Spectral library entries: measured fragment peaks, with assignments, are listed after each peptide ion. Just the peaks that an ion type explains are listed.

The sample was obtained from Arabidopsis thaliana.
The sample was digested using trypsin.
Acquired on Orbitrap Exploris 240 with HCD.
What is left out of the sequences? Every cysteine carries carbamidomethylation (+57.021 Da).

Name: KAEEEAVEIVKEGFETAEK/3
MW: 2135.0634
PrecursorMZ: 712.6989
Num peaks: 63
120.081 6 immonium F
129.103 100 y1-H2O
130.087 10 y1-NH3
147.113 20 y1
173.093 3 internal-TA
182.129 2 b2-H2O
183.114 2 b2-NH3
200.140 5 b2
201.088 4 internal-AE
215.139 4 internal-EI-CO
228.171 5 internal-VK
229.118 2 internal-VE
243.135 2 internal-EI
258.145 7 y2-H2O
259.094 2 internal-EE
276.157 6 y2
311.173 2 b3-H2O
329.184 3 b3
330.130 3 internal-AEE
347.193 6 y3
443.713 3 b8 2+
448.241 8 y4
458.224 2 b4
511.247 2 y9-NH3 2+
519.759 11 y9 2+
569.294 4 y10 2+
577.286 3 y5
587.266 3 b5
625.840 3 y11 2+
641.278 2 b6-NH3
658.306 8 b6
678.359 4 b12 2+
690.355 4 y12 2+
707.022 13 p-NH3 3+
724.353 3 y6
739.887 2 y13 2+
757.375 11 b7
763.361 3 y7-H2O
775.416 3 y14 2+
781.376 19 y7
839.937 3 y15 2+
840.437 4 y15 2+ iso1
868.410 2 b8-H2O
869.396 4 b8-NH3
886.419 28 b8
892.409 7 y8-H2O
895.453 3 b16 2+
904.457 4 y16 2+
910.419 29 y8
959.970 2 y17-H2O 2+
968.975 9 y17 2+
971.513 2 a9
982.480 2 b9-NH3
995.491 3 b18 2+
999.502 21 b9
1004.489 13 y18 2+
1038.512 24 y9
1081.557 2 b10-NH3
1098.568 14 b10
1137.581 12 y10
1250.670 5 y11
1379.713 4 y12
1478.787 2 y13
ID confidence: high, 99%